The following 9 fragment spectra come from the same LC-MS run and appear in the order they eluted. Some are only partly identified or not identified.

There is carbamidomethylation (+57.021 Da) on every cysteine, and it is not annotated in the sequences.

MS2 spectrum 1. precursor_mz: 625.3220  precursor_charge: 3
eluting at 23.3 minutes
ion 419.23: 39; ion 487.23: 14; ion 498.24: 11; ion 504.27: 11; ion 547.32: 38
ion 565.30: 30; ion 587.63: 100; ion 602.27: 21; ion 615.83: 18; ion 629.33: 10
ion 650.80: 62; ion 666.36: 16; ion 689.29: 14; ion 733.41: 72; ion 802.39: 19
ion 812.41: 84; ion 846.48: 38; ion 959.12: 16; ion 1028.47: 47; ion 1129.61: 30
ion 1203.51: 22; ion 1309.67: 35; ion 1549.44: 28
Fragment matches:
419.23	y(5)
547.32	y(6) +K
733.41	y(7) +W
846.48	y(8) +I
1129.61	y(11) +GPE
565.30	y(11)(2+)
615.83	y(12)(2+) +T
666.36	y(13)(2+) +T
812.41	y(15)(2+) +YE
587.63	y(16)(3+) +H
802.39	b(7)
1028.47	b(9) +PE
Proposed sequence: IHYETTGPEIWKGTGGK, probability 0.99
Elemental formula: C85H128N22O26
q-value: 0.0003
Measured neutral mass: 1872.944 Da
Order not shown by the fragments: Y3-E4, P8-E9, G13-K17

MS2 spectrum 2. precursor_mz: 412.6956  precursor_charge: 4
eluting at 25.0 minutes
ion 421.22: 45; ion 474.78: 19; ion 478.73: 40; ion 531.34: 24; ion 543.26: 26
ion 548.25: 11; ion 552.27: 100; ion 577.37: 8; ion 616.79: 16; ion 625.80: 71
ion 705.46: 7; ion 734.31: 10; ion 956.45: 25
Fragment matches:
421.22	y(7)(2+)
956.45	y(8) +D
478.73	y(8)(2+)
552.27	y(9)(2+) +F
625.80	y(10)(2+) +F
543.26	y(9)-H2O(2+)
616.79	y(10)-H2O(2+)
Proposed sequence: SYFFFDGRHNTEK, probability 0.90
Elemental formula: C76H102N20O22
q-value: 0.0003
Measured neutral mass: 1646.753 Da
Order not shown by the fragments: S1-F3, G7-K13

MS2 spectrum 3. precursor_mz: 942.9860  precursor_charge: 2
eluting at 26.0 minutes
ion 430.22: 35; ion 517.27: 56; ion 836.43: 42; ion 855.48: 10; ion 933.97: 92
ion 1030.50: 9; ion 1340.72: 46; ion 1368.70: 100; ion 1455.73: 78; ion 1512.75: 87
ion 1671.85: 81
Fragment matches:
430.22	y(4)
517.27	y(5) +S
1030.50	y(9)
1671.85	y(15)
836.43	y(15)(2+)
855.48	b(8)
1368.70	b(12)
1455.73	b(13) +S
1512.75	b(14) +G
933.97	precursor-H2O(2+)
Proposed sequence: NVSGEVIRWNNVSGPEK, probability 0.90
Elemental formula: C81H129N25O27
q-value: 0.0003
Measured neutral mass: 1883.957 Da
Order not shown by the fragments: N1-V2, S3-R8, W9-V12, P15-K17

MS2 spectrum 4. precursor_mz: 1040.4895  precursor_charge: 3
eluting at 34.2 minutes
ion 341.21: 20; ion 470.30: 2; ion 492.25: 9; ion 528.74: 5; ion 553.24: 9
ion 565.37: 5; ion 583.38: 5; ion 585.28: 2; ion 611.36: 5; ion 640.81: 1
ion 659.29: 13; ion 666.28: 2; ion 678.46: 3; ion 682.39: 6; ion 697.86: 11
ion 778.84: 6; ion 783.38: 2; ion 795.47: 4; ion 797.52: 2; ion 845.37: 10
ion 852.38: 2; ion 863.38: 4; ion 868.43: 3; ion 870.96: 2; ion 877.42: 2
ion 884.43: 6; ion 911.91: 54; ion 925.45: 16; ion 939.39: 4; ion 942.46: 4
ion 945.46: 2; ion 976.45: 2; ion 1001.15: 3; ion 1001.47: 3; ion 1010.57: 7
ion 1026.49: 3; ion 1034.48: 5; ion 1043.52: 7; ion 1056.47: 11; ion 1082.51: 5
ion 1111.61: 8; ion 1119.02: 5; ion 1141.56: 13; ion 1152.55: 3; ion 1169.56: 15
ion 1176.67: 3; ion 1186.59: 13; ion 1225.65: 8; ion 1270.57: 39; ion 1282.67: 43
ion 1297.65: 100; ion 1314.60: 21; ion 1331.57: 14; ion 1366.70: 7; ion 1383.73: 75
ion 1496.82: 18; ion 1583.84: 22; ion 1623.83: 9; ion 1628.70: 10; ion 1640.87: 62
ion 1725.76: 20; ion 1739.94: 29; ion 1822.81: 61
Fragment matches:
492.25	y(4)
783.38	y(7) +GPH
884.43	y(8) +T
1270.57	y(12)
1628.70	y(15) +GWD
1725.76	y(16) +P
863.38	y(16)(2+)
1822.81	y(17) +P
911.91	y(17)(2+)
659.29	b(6)
845.37	b(7) +W
1056.47	b(9) +PN
528.74	b(9)(2+)
1169.56	b(10) +I
585.28	b(10)(2+)
1297.65	b(11) +K
697.86	b(12)(2+) +P
925.45	b(16)(2+)
1314.60	b(24)(2+)
640.81	b(11)-NH3(2+)
1141.56	a(10)
1034.48	precursor-H2O(3+)
553.24	int PPGWD
Proposed sequence: LGCRGDWPNIKPPGWDPSSDTGPHPQFT, probability 0.90
Elemental formula: C139H199N39O42S
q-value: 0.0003
Measured neutral mass: 3118.447 Da
Order not shown by the fragments: L1-D6, P8-N9, G14-D16, P17-D20, G22-H24, P25-T28
Likely also present: LIIVGSITGNTNTLAGNVPPK (2+, m/z 1040.10): b(6) 583.38, y(7) 682.39, y(8) 795.47, y(10) 1010.57, y(11) 1111.61, y(12) 1225.65, y(13) 1282.67, y(14) 1383.73, y(15) 1496.82, y(16) 1583.84, y(17) 1640.87, y(18) 1739.94

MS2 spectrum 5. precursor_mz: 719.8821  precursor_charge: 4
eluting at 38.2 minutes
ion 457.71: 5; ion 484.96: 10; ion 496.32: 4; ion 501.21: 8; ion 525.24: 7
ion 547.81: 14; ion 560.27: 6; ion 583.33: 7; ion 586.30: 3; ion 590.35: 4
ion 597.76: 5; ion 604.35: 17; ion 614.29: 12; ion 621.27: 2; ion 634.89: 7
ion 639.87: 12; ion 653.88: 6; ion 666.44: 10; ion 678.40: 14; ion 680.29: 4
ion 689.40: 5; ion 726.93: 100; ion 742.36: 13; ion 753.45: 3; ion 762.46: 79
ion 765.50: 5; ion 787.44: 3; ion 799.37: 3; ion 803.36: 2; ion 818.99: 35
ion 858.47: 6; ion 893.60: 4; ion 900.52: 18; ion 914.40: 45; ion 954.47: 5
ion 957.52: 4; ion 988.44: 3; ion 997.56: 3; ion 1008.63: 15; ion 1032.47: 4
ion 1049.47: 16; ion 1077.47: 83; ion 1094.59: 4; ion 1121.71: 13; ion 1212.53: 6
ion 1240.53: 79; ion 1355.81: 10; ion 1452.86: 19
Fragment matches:
496.32	y(4)
666.44	y(6) +AV
765.50	y(7) +V
893.60	y(8) +K
1008.63	y(9) +D
1121.71	y(10) +L
634.89	y(11)(2+) +F
1355.81	y(12) +S
678.40	y(12)(2+)
1452.86	y(13) +P
726.93	y(13)(2+)
484.96	y(13)(3+)
762.46	y(14)(2+) +A
818.99	y(15)(2+) +I
900.52	y(16)(2+) +Y
501.21	b(4)
614.29	b(5) +L
742.36	b(6) +Q
799.37	b(7) +G
914.40	b(8) +D
457.71	b(8)(2+)
1077.47	b(9) +Y
1240.53	b(10) +Y
753.45	y(14)-H2O(2+)
586.30	a(5)
1049.47	a(9)
1212.53	a(10)
560.27	int PSFLD
Proposed sequence: SFEHLQGDYYIAPSFLDKVAVHIVK, probability 0.99
Elemental formula: C136H202N32O37
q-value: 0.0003
Measured neutral mass: 2875.499 Da
Order not shown by the fragments: S1-H4, A20-V21, H22-K25

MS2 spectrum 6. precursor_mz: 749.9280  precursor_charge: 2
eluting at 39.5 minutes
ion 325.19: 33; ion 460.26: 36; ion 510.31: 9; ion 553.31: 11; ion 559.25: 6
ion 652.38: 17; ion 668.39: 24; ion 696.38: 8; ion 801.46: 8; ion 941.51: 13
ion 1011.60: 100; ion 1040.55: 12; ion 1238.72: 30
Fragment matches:
801.46	y(7)
1011.60	y(9) +PL
1238.72	y(12) +GGL
668.39	y(13)(2+) +P
1040.55	b(10)
553.31	int PLGWV
652.38	int PLGWVV
Proposed sequence: YPGGLPLGWVVVNK, probability 0.90
Elemental formula: C73H111N17O17
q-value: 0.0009
Measured neutral mass: 1497.841 Da
Order not shown by the fragments: G3-L5, P6-L7, G8-V10, V11-K14

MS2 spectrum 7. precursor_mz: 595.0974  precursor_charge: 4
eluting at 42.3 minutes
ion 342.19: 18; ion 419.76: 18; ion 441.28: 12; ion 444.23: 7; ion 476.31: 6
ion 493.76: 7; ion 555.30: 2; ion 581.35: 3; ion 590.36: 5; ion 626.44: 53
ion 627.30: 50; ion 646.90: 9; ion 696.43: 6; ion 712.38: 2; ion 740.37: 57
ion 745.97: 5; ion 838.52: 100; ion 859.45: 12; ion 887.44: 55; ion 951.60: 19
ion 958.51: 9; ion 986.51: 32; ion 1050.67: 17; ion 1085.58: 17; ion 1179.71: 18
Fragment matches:
626.44	y(5)
838.52	y(7) +PD
419.76	y(7)(2+)
951.60	y(8) +I
476.31	y(8)(2+)
1050.67	y(9) +V
1179.71	y(10) +E
590.36	y(10)(2+)
646.90	y(11)(2+) +I
696.43	y(12)(2+) +V
745.97	y(13)(2+) +V
627.30	b(7)
740.37	b(8) +L
887.44	b(9) +F
444.23	b(9)(2+)
986.51	b(10) +V
493.76	b(10)(2+)
1085.58	b(11) +V
581.35	y(10)-H2O(2+)
712.38	a(8)
859.45	a(9)
958.51	a(10)
Proposed sequence: RGGSPGDLFVVIEVIPDPILKR, probability 0.90
Elemental formula: C109H181N29O30
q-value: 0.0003
Measured neutral mass: 2376.360 Da
Order not shown by the fragments: R1-D7, P16-D17, P18-R22

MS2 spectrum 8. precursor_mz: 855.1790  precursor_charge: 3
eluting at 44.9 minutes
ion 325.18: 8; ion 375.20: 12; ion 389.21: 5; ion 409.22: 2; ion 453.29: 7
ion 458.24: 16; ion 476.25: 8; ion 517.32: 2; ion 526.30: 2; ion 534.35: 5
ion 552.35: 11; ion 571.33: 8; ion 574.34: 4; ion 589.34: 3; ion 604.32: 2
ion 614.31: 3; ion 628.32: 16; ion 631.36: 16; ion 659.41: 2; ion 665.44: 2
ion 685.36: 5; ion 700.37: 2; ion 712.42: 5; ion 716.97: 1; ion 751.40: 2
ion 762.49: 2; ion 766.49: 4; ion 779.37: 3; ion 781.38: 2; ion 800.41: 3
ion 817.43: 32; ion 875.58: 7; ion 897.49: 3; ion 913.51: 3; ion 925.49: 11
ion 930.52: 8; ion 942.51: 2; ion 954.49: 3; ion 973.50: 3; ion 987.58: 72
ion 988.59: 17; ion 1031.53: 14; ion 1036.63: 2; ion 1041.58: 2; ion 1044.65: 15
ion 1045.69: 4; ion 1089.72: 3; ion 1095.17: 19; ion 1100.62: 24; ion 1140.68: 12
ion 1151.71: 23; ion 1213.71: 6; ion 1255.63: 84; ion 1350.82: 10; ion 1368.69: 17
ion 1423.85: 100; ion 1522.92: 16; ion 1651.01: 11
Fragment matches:
389.21	y(4)
517.32	y(5) +K
574.34	y(6) +G
631.36	y(7) +G
817.43	y(8) +W
409.22	y(8)(2+)
930.52	y(9) +I
1100.62	y(11) +LG
1213.71	y(12) +I
1423.85	y(14) +PL
712.42	y(14)(2+)
1522.92	y(15) +V
1651.01	y(16) +K
1044.65	y(20)(2+)
1095.17	y(21)(2+) +T
1151.71	y(22)(2+) +L
375.20	b(3) +NFL
476.25	b(4) +T
589.34	b(5) +L
913.51	b(8) +PNI
1140.68	b(10) +KV
1350.82	b(12) +PL
800.41	y(8)-NH3
458.24	b(4)-H2O
571.33	b(5)-H2O
453.29	int PNIK
552.35	int PNIKV
Proposed sequence: NFLTLPNIKVPLILGIWGGKGQGK, probability 0.99
Elemental formula: C122H199N31O29
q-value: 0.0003
Measured neutral mass: 2562.515 Da
Order not shown by the fragments: N1-F2, P6-I8, P11-L12, L14-G15, G21-K24

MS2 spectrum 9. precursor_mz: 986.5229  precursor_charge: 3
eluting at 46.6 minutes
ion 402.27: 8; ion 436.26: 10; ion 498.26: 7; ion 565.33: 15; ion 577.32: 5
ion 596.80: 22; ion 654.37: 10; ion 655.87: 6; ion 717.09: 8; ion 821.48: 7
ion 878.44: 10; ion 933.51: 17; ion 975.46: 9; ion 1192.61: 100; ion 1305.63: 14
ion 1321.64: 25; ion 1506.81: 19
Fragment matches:
402.27	y(4)
565.33	y(5) +Y
1192.61	y(10)
596.80	y(10)(2+)
1321.64	y(11) +E
654.37	b(6)
1506.81	b(15)-NH3
436.26	int PQPI
498.26	int PESAL
Proposed sequence: FAPQPIPESALLTASLEPTNEWYAIAK, probability 0.60; else another sequence or form, probability 0.40
Measured neutral mass: 2956.547 Da

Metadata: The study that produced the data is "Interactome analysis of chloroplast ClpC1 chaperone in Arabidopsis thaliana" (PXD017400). The sample was prepared from Arabidopsis thaliana. In vivo substrate trapping of the chloroplast chaperone CLPC1 in Arabidopsis thaliana. Rosette leaf extracts from plants expressing STREPII-tagged CLPC1 wild type or a Walker B trap mutant were affinity purified and analysed by gel-slice LC-MS/MS to find enriched interactors. Sample conditions: material: rosette leaf, StrepTactin affinity eluate. Enzyme used for proteolysis: trypsin. The measurements were made on Q Exactive.